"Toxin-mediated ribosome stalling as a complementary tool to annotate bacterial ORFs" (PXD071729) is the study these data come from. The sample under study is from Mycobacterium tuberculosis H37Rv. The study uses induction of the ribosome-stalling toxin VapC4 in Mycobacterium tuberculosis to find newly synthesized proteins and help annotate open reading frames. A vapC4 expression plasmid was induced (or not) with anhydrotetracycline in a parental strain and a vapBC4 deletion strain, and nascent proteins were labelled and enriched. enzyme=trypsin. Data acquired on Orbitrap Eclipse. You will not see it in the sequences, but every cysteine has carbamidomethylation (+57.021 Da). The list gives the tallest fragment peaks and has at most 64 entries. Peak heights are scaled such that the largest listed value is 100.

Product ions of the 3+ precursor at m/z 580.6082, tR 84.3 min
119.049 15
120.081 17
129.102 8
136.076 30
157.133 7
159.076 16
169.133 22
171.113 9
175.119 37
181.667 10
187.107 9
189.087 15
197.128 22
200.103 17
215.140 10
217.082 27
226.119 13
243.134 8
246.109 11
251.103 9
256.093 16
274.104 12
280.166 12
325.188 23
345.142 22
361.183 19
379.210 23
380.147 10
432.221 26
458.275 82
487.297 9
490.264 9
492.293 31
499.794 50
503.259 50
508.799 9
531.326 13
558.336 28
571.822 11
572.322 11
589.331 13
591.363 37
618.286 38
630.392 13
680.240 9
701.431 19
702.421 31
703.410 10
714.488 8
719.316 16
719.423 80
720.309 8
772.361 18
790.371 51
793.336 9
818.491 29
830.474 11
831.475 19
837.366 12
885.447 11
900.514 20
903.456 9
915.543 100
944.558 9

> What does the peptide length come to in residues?
It contains 17 residues.

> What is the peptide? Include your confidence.
GTDAITDYLATDAAADR (confident, 99%)

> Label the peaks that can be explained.
790.371 (y8+) | 503.259 (y5+) | 618.286 (y6+) | 175.119 (y1+) | 136.076 (Imm-Y) | 432.221 (y4+) | 345.142 (b4+) | 361.183 (y3+) | 772.361 (y8-H2O+) | 159.076 (b2+) | 256.093 (b3-H2O+) | 837.366 (b8+) | 274.104 (b3+) | 885.447 (y9-H2O+) | 246.109 (a3+) | 380.147 (int(TDY)) | 903.456 (y9+)
Probably mixed in: SGTPVQVLGFR, charge 2, m/z 580.82; its peaks: 379.210 (y3+) | 492.293 (y4+) | 591.363 (y5+) | 719.423 (y6+) | 818.491 (y7+) | 915.543 (y8+)